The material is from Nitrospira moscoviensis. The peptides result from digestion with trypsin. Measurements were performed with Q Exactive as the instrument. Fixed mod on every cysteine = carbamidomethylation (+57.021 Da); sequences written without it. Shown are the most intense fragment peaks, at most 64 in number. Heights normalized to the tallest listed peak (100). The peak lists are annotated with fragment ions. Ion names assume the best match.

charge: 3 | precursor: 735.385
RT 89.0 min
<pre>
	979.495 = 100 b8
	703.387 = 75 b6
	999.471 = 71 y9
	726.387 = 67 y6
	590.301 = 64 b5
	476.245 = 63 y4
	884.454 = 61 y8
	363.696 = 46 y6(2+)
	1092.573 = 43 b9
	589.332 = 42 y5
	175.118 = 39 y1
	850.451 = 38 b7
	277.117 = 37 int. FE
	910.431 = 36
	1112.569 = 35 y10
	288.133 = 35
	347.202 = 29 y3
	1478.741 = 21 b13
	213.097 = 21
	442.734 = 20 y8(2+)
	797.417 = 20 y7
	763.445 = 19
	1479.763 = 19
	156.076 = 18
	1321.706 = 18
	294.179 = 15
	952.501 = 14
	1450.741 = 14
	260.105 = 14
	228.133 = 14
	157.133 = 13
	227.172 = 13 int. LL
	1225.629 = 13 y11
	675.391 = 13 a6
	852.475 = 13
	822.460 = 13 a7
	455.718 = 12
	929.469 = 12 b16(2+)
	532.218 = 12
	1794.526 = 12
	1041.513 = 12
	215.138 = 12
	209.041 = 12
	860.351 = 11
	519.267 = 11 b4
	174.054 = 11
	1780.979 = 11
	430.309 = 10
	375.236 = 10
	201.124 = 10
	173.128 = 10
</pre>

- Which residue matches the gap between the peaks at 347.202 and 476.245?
  The separation is 129.043, consistent with glutamate (E) at residue mass 129.043.

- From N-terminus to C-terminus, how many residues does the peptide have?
  19 residues in total.

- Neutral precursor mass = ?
  Multiplying (m/z − 1.00728) by 3 gives a neutral mass of 2203.133 Da.

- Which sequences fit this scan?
  RYAQALFELLDSAHIEATR (0.99)

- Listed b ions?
  b4, b5, b6, b7, b8, b9, b13 and b16.

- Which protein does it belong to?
  ATP synthase subunit delta (atpH, A0A0K2G789), residues 28 to 46.